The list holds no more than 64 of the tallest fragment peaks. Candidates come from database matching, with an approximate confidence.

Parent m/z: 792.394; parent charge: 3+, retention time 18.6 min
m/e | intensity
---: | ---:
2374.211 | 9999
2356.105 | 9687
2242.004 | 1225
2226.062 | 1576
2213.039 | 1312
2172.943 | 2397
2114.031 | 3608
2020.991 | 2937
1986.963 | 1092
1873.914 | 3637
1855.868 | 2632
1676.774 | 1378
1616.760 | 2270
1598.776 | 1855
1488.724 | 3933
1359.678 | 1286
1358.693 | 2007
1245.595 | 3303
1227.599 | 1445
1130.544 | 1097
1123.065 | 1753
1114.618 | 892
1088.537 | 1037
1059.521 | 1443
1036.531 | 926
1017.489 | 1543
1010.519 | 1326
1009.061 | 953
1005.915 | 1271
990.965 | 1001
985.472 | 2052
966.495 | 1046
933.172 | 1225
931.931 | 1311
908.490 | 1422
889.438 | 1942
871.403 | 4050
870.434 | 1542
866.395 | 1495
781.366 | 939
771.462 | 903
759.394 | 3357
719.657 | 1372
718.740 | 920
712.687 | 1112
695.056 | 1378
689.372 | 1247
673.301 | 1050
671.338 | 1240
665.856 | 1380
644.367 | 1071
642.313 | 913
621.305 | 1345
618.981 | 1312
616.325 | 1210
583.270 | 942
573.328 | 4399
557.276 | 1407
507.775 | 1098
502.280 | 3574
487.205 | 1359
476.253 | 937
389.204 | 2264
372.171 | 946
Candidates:
1. QPHIPLIDDTDLEEDAALKQN (fairly high)
Mods: none
Calculated mass: 2374.1652 Da
Intensity explained: 43%
Protein: Plasma membrane calcium-transporting ATPase 2 (Atp2b2, P11506)
Location: 1179-1199
Protein's organism: Rattus norvegicus
Stretches of unproven order: Q1-I4, L6-T10, K19-N21
Fragment assignments: 372.171 y3-NH3 | 389.204 y3 | 476.253 b4 | 487.205 internal DLEE | 502.280 y4 | 557.276 b10-NH3^2+ | 573.328 b5 | 644.367 y6 | 671.338 b12-NH3^2+ | 759.394 y7 | 866.395 b15^2+ | 870.434 y8-H2O | 871.403 y8-NH3 | 985.472 b18-NH3^2+ | 1017.489 y9 | 1130.544 b10 | 1227.599 b11-H2O | 1245.595 b11 | 1358.693 b12 | 1359.678 b12 isotope | 1598.776 b14-H2O | 1616.760 b14 | 1855.868 b17-H2O | 1873.914 b17 | 1986.963 b18 | 2226.062 b20-NH3

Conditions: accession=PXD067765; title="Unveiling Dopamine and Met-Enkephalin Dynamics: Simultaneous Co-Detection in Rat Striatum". The material is from Rattus norvegicus. Sample details: material: striatal slice releasate; extract: C18 microbead capture. No protease digestion was performed before the peptides were measured. The spectra were recorded on timsTOF Pro 2.